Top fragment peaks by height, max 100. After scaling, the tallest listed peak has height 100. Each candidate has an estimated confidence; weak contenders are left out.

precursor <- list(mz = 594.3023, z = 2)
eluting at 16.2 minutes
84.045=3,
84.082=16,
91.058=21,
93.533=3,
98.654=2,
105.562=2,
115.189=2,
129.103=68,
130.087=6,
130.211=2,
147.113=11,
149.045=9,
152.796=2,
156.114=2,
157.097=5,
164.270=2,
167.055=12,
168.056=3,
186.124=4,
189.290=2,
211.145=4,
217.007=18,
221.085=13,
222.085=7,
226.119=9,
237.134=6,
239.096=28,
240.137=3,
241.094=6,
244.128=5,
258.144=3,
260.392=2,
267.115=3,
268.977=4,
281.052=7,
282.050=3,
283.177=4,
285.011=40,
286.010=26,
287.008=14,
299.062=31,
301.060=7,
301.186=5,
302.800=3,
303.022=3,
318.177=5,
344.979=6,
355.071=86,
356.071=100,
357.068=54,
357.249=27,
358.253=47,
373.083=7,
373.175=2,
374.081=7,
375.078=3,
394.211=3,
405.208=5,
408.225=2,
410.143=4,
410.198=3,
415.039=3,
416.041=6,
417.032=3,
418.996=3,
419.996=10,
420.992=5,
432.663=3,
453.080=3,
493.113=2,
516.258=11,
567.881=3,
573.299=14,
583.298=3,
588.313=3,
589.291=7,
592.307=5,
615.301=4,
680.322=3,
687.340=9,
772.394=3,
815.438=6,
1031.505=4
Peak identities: 84.045 [immonium E-18]; 84.082 [immonium K-17]; 129.103 [a(2)]; 130.087 [y(1)-17]; 147.113 [y(1)]; 157.097 [b(2)]; 226.119 [b(3)-18]; 244.128 [b(3)]; 318.177 [y(3)]; 373.175 [b(4)]; 405.208 [y(4)]; 408.225 [y(8)^2]; 516.258 [y(10)^2]; 573.299 [y(6)]; 615.301 [b(6)]; 687.340 [y(7)]; 815.438 [y(8)]; 1031.505 [y(10)]
Ranking: {"GVSEKNPASGNK": "very strong"}
Chemical formula: C48H82N16O19
Calculated monoisotopic mass: 1186.5942 Da
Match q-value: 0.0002
Protein: PHD finger protein 20-like protein 1 (Phf20l1, Q8CCJ9)
Species: Mus musculus
Observed mass: 1186.590 Da
Residues whose order the peaks leave open: G1-V2, P7-A8, G10-N11

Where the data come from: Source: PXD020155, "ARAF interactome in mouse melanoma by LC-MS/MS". The specimen is from Mus musculus. Conditions of this sample: strain: NRAS-mutated mouse melanoma cells; material: cultured melanoma cells; medium: HAM F-12 with 10% fetal bovine serum; extract: anti-ARAF immunoprecipitation, on-bead tryptic digest. Digestion: trypsin. Instrument: Q Exactive HF-X; fragmentation: HCD.